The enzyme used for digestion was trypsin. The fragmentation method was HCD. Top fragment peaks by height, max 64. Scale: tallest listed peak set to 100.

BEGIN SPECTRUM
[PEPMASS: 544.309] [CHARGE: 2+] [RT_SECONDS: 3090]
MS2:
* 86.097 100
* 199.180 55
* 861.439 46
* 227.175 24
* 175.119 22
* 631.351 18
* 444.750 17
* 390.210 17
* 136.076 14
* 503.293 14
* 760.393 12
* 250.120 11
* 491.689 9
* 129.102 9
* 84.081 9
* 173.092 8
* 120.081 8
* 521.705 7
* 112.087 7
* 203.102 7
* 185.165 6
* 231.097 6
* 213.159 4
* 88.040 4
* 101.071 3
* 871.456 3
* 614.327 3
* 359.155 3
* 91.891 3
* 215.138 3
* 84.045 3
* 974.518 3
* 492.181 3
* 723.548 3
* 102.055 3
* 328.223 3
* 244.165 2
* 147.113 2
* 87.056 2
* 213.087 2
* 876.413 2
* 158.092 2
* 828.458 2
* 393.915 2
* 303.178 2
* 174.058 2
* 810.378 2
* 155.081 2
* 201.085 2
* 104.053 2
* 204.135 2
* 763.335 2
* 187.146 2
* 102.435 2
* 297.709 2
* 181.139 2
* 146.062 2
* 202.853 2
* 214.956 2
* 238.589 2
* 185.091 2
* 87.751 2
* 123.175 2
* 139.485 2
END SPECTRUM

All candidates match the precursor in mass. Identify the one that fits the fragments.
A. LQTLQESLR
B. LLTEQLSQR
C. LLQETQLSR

B fits best. Matched b and y ions by option: 2 for A, 10 for B and 5 for C.

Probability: 0.99
Annotation: 84.05 [E-H2O immonium], 86.10 [L/I immonium], 101.07 [Q immonium], 102.06 [E immonium], 112.09 [R-NH3 immonium], 158.09 [y1-NH3], 175.12 [y1], 187.15 [internal LT-CO], 199.18 [a2], 203.10 [internal TE-CO], 213.09 [internal TE-H2O], 215.14 [internal LT], 227.18 [b2], 231.10 [internal TE], 303.18 [y2], 328.22 [b3], 359.16 [internal TEQ], 390.21 [y3], 503.29 [y4], 614.33 [y5-NH3], 631.35 [y5], 760.39 [y6], 861.44 [y7], 974.52 [y8]